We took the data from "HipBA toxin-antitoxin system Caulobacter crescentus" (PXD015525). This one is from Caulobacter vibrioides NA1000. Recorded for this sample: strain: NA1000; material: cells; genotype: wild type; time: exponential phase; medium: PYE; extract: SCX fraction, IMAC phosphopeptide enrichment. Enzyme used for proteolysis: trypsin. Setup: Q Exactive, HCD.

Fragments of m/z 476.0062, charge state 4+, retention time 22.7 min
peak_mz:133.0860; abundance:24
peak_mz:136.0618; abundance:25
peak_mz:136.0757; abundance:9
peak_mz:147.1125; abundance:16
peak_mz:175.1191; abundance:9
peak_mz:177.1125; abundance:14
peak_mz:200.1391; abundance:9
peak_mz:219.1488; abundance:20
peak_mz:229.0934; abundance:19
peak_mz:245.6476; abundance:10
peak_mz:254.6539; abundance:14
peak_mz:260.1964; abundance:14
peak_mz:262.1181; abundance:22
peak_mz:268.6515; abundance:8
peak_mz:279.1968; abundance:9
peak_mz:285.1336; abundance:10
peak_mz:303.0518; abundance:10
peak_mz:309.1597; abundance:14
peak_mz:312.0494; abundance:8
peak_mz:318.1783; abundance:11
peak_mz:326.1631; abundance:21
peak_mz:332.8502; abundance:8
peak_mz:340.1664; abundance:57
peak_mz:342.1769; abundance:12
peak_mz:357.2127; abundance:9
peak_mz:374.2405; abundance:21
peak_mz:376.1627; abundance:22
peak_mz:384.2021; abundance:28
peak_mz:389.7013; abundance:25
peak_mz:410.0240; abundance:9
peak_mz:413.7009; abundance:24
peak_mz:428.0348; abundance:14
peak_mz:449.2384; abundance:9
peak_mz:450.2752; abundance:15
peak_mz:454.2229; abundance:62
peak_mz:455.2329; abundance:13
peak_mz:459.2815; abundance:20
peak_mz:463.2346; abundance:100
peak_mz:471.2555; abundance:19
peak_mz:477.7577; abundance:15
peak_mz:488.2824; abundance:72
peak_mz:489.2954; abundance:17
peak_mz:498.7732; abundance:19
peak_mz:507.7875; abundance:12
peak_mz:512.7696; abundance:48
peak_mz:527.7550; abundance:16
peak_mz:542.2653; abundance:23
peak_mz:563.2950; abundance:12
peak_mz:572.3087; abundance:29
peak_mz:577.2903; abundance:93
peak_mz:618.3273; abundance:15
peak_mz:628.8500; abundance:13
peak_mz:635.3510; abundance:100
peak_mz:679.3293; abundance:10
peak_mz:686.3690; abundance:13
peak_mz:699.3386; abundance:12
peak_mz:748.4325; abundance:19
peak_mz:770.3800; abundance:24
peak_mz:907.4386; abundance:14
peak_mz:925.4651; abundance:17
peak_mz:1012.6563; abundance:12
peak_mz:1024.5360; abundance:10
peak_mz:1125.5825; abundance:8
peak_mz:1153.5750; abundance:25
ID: VFHAARQDVEIFNNLK, 99%
Monoisotopic mass: 1899.9955 Da
Matched intensity: 53%
Bond coverage: 9 of 15
Protein: Ribonuclease D (rnd, A0A0H3CAA2)
Protein positions: 77-92
Taxon: Caulobacter vibrioides
Precursor neutral mass: 1899.996 Da
Peak labels:
y1 147.1125
a2 219.1488
internal NN 229.0934
y2 260.1964
internal FN 262.1181
internal FH 285.1336
b8^3 309.1597
y5^2 318.1783
internal NNL 342.1769
y3-NH3 357.2127
y3 374.2405
internal FNN 376.1627
b3 384.2021
b8^2 463.2346
y4-NH3 471.2555
y4 488.2824
b9^2 512.7696
b10^2 577.2903
y5-NH3 618.3273
y5 635.3510
y6 748.4325
b8 925.4651
b9 1024.5360
a10 1125.5825
b10 1153.5750